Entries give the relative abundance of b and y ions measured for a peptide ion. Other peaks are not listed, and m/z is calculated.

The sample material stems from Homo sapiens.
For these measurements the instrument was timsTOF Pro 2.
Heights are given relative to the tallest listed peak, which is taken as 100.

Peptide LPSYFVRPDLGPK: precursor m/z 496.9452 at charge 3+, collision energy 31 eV
(244.166 31) <y(2)> / (301.187 23) <y(3)> / (414.271 100) <y(4)> / (514.798 39) <y(9)(2+)> / (529.298 26) <y(5)> / (596.330 35) <y(10)(2+)> / (626.351 27) <y(6)> / (639.846 48) <y(11)(2+)>
(688.372 50) <y(12)(2+)> / (782.452 15) <y(7)> / (881.520 23) <y(8)> / (1028.589 24) <y(9)> / (1191.652 26) <y(10)> / (1278.684 15) <y(11)>

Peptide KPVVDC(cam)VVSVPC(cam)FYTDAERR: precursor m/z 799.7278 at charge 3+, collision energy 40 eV
(226.155 21) <b(2)> / (266.154 32) <y(4)(2+)> / (325.223 20) <b(3)> / (331.220 3) <y(2)> / (374.191 16) <y(6)(2+)> / (399.713 31) <b(7)(2+)> / (424.292 19) <b(4)> / (539.319 15) <b(5)>
(646.327 12) <y(5)> / (657.798 23) <y(10)(2+)> / (699.349 38) <b(6)> / (707.333 21) <y(11)(2+)> / (747.374 20) <y(6)> / (750.849 44) <y(12)(2+)> / (798.418 23) <b(7)> / (800.383 100) <y(13)(2+)>
(849.917 25) <y(14)(2+)> / (897.486 20) <b(8)> / (910.438 22) <y(7)> / (929.932 39) <y(15)(2+)> / (933.942 2) <b(16)(2+)> / (984.518 9) <b(9)> / (987.446 22) <y(16)(2+)> / (1036.980 47) <y(17)(2+)>
(1083.587 11) <b(10)> / (1086.514 34) <y(18)(2+)> / (1112.032 20) <b(19)(2+)> / (1135.041 18) <y(19)(2+)> / (1314.590 18) <y(10)>

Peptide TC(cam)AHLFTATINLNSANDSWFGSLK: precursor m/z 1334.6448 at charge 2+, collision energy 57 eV
(347.229 100) <y(3)> / (551.319 52) <y(5)> / (583.266 32) <b(5)> / (824.430 70) <y(7)> / (831.382 43) <b(7)> / (902.419 59) <b(8)>

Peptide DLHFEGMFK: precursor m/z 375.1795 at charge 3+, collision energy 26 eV
(294.181 66) <y(2)> / (350.158 55) <b(6)(2+)> / (366.177 80) <b(3)> / (425.222 70) <y(3)> / (482.243 100) <y(4)> / (513.246 64) <b(4)> / (642.288 45) <b(5)> / (699.310 36) <b(6)>
(758.354 59) <y(6)> / (830.350 55) <b(7)>

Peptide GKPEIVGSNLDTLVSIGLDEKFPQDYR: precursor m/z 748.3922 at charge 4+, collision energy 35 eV
(338.182 65) <y(2)> / (498.280 60) <b(10)(2+)> / (525.303 86) <b(5)> / (599.280 58) <y(9)(2+)> / (606.317 40) <b(12)(2+)> / (624.372 84) <b(6)> / (678.321 42) <y(5)> / (712.393 90) <b(14)(2+)>
(784.391 100) <y(13)(2+)> / (825.389 77) <y(6)> / (882.468 40) <b(9)> / (890.467 54) <y(15)(2+)> / (940.991 60) <y(16)(2+)> / (995.552 25) <b(10)> / (998.505 74) <y(17)(2+)> / (1155.584 77) <y(20)(2+)>

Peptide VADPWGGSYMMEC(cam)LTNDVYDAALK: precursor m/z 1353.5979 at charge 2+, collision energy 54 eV
(331.234 45) <y(3)> / (402.271 100) <y(4)> / (517.298 83) <y(5)> / (569.272 63) <b(5)> / (626.293 79) <b(6)> / (680.361 34) <y(6)> / (683.315 23) <b(7)> / (770.347 49) <b(8)>
(779.430 31) <y(7)> / (894.457 35) <y(8)> / (933.410 55) <b(9)> / (1008.500 7) <y(9)> / (1064.451 41) <b(10)> / (1109.547 44) <y(10)> / (1195.491 42) <b(11)> / (1222.631 42) <y(11)>

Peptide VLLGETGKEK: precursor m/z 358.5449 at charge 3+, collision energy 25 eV
(276.155 17) <y(2)> / (404.250 15) <y(3)> / (431.237 14) <y(8)(2+)> / (461.272 16) <y(4)> / (562.320 37) <y(5)> / (691.362 13) <y(6)> / (748.384 100) <y(7)> / (861.468 10) <y(8)>

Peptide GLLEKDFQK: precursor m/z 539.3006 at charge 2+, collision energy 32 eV
(422.240 23) <y(3)> / (537.267 40) <y(4)> / (541.334 44) <b(5)> / (656.361 60) <b(6)> / (665.362 33) <y(5)> / (794.404 100) <y(6)> / (803.430 27) <b(7)> / (907.488 61) <y(7)>
(931.488 12) <b(8)>

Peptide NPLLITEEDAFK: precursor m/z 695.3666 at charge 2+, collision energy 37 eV
(325.187 67) <b(3)> / (365.218 42) <y(3)> / (438.271 29) <b(4)> / (480.245 13) <y(4)> / (551.355 31) <b(5)> / (609.288 31) <y(5)> / (652.403 33) <b(6)> / (738.330 32) <y(6)>
(839.378 66) <y(7)> / (952.462 100) <y(8)> / (1065.546 42) <y(9)> / (1178.630 16) <y(10)> / (1243.620 4) <b(11)>

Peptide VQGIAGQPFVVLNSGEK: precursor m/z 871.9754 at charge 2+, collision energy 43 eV
(285.156 47) <b(3)> / (333.177 29) <y(3)> / (398.240 100) <b(4)> / (420.209 37) <y(4)> / (469.277 29) <b(5)> / (526.298 32) <b(6)> / (534.252 7) <y(5)> / (647.336 57) <y(6)>
(654.357 55) <b(7)> / (746.404 90) <y(7)> / (845.473 33) <y(8)> / (898.478 9) <b(9)> / (992.541 23) <y(9)> / (997.547 22) <b(10)> / (1089.594 73) <y(10)> / (1096.615 16) <b(11)>
(1217.652 21) <y(11)> / (1274.674 15) <y(12)> / (1345.711 15) <y(13)> / (1515.817 20) <y(15)>

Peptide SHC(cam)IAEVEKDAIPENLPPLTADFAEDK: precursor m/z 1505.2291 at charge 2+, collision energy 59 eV
(609.288 60) <y(5)> / (698.293 85) <b(6)> / (797.361 100) <b(7)> / (1203.589 38) <y(11)> / (1353.647 9) <b(12)>

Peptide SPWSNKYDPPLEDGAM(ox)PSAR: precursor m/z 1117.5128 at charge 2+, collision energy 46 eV
(577.276 79) <y(5)> / (700.341 100) <b(6)> / (705.335 38) <y(7)> / (863.405 90) <b(7)> / (949.404 61) <y(9)> / (978.432 60) <b(8)> / (1062.488 12) <y(10)> / (1256.594 60) <y(12)>

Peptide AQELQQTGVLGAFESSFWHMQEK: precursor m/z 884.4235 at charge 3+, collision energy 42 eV
(268.131 66) <y(4)(2+)> / (329.146 61) <b(3)> / (442.230 62) <b(4)> / (535.254 35) <y(4)> / (570.288 28) <b(5)> / (590.266 62) <y(9)(2+)> / (654.788 100) <y(10)(2+)> / (672.313 76) <y(5)>
(698.347 34) <b(6)> / (728.322 75) <y(11)(2+)> / (799.394 7) <b(7)> / (848.893 59) <y(14)(2+)> / (856.416 28) <b(8)> / (858.393 20) <y(6)> / (926.938 55) <y(16)(2+)> / (955.484 40) <b(9)>
(977.462 38) <y(17)(2+)> / (1005.461 25) <y(7)> / (1041.491 54) <y(18)(2+)> / (1092.493 42) <y(8)> / (1105.520 27) <y(19)(2+)> / (1125.590 16) <b(11)> / (1162.062 65) <y(20)(2+)> / (1179.525 12) <y(9)>
(1226.584 48) <y(21)(2+)> / (1308.568 72) <y(10)> / (1455.636 22) <y(11)> / (1583.695 37) <y(13)>

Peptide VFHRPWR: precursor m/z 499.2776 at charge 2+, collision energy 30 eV
(361.198 56) <y(2)> / (384.203 51) <b(3)> / (458.251 100) <y(3)> / (540.304 34) <b(4)> / (614.352 26) <y(4)> / (637.357 52) <b(5)> / (751.411 19) <y(5)> / (823.436 21) <b(6)>
(898.479 29) <y(6)>